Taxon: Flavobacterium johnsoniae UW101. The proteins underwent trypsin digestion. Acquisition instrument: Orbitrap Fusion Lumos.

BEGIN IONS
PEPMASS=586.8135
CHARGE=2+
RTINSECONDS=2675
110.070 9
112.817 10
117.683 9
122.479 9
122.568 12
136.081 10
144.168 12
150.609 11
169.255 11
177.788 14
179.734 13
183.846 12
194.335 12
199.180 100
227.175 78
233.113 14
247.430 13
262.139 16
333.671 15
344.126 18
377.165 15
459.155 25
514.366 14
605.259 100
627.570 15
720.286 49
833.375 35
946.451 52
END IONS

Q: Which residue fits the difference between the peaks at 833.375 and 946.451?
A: The match is leucine or isoleucine (L/I): gap 113.076, residue mass 113.084.

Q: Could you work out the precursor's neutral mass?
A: 1171.612 Da; that is (m/z − 1.00728) times 2.

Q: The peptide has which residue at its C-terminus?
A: K = lysine.

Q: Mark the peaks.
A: 199.180 -> a(2), 227.175 -> b(2), 262.139 -> y(2), 344.126 -> internal DPM, 377.165 -> y(3), 459.155 -> internal DPMD, 605.259 -> y(5), 720.286 -> y(6), 833.375 -> y(7), 946.451 -> y(8)

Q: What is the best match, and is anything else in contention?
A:
1) ILLIDPMDDK: 0.99